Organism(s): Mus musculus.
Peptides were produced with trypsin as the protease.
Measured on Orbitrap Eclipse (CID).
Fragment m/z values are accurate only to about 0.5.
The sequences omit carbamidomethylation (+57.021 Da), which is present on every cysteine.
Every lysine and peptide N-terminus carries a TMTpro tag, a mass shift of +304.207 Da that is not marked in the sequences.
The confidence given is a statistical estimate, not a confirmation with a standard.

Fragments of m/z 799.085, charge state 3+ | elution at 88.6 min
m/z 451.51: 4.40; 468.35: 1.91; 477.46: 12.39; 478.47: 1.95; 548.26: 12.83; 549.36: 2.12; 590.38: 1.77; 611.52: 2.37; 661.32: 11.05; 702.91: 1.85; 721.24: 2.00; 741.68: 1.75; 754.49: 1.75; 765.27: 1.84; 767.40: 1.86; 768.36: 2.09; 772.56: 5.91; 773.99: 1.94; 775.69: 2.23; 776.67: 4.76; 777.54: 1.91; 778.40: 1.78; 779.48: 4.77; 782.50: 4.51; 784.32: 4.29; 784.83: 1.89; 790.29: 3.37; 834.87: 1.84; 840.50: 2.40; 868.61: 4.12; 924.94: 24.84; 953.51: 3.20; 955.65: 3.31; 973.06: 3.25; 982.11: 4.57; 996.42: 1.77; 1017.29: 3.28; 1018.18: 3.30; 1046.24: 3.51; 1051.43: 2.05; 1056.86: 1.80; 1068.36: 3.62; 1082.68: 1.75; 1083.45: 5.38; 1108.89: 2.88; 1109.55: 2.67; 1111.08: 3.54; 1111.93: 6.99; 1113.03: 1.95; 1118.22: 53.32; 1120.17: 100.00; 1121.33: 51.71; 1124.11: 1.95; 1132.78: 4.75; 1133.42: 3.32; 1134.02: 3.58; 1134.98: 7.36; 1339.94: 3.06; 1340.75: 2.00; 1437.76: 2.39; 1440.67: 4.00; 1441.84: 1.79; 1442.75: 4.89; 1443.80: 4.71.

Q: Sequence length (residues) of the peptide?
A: 15 amino acid residues.

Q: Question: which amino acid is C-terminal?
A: Lysine (K).

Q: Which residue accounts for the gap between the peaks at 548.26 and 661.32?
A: Peak-to-peak difference 113.06; matches leucine or isoleucine (L/I), residue mass 113.08.

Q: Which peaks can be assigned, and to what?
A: 953.51: y4 | 477.46: y4^2 | 1440.67: y9 | 924.94: y12^2 | 982.11: y13^2 | 548.26: b3 | 661.32: b4 | 1442.75: b11 | 549.36: b3 iso1 | 1441.84: y9 iso1 | 1443.80: b11 iso1

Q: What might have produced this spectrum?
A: GADIMYTGTLDCWRK (near certain)

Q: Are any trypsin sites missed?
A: 1, located after R14.

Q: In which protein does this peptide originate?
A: ADP/ATP translocase 1 (Slc25a4, P48962), residues 246 to 260.

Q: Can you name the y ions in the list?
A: y4, y9, y12 and y13.